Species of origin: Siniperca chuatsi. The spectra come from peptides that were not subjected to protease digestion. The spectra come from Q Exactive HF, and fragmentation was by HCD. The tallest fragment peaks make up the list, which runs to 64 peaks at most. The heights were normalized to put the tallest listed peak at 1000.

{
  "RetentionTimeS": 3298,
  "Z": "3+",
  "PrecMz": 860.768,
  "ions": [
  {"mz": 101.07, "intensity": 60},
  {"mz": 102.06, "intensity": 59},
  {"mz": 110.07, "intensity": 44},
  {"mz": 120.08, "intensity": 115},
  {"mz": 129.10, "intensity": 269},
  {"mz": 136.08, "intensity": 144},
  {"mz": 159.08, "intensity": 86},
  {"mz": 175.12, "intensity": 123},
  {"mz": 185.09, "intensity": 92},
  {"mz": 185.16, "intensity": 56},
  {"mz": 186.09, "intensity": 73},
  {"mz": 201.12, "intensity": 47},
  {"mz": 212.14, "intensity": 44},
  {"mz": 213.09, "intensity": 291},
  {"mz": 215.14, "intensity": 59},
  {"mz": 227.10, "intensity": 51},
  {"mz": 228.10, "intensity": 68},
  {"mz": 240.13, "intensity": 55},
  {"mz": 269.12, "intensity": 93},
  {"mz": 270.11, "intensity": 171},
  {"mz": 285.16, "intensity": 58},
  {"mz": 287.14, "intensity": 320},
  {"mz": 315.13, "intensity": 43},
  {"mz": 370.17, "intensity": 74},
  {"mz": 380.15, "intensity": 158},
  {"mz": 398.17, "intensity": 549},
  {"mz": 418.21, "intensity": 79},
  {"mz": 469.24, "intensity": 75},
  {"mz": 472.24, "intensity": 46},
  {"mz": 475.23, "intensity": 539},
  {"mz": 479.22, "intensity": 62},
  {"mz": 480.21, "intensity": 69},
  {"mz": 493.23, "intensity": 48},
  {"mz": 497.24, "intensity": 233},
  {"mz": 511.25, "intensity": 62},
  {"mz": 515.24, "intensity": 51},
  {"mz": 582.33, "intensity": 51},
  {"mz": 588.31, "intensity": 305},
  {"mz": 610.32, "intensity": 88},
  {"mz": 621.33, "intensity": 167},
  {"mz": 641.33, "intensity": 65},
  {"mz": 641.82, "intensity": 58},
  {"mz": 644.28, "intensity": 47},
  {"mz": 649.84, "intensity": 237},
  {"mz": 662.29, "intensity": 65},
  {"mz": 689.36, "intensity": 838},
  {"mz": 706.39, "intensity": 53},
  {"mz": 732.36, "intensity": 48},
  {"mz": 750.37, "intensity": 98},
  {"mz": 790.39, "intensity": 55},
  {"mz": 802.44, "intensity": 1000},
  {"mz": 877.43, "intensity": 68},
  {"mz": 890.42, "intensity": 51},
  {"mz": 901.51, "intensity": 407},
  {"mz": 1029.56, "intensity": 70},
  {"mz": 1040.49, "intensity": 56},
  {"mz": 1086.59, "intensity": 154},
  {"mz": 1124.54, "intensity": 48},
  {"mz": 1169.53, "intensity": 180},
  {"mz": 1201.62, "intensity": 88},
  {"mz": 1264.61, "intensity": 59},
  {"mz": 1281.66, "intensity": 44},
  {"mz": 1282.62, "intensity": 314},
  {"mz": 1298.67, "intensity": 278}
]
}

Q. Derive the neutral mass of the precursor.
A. The m/z less the proton mass (1.00728), all multiplied by 3, is 2579.282 Da.

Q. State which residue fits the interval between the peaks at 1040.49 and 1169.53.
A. The peaks are 129.04 apart, matching glutamate (E) with residue mass 129.04.

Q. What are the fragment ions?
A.
175.12: y1
418.21: y3
475.23: y4
588.31: y5
689.36: y6
802.44: y7
901.51: y8
1029.56: y9
1086.59: y10
1201.62: y11
1298.67: y12
649.84: y12(2+)
159.08: b2
662.29: b7
790.39: b8
877.43: b9
1040.49: b10
1169.53: b11
1282.62: b12
287.14: y2-NH3
641.33: y12-NH3(2+)
228.10: b3-H2O
315.13: b4-H2O
515.24: b6-H2O
1264.61: b12-H2O
185.09: int(PD-CO)
186.09: int(GQ)
201.12: int(SL)
213.09: int(PD)
215.14: int(IT)
270.11: int(PDG)
285.16: int(GQV)
398.17: int(PDGQ)
493.23: int(SYEL)
497.24: int(PDGQV)
610.32: int(PDGQVI)
101.07: Imm-Q
102.06: Imm-E
136.08: Imm-Y

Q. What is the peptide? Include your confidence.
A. ASSSSLEKSYELPDGQVITIGNER, probability 0.99

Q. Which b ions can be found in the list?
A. b2, b7, b8, b9, b10, b11 and b12.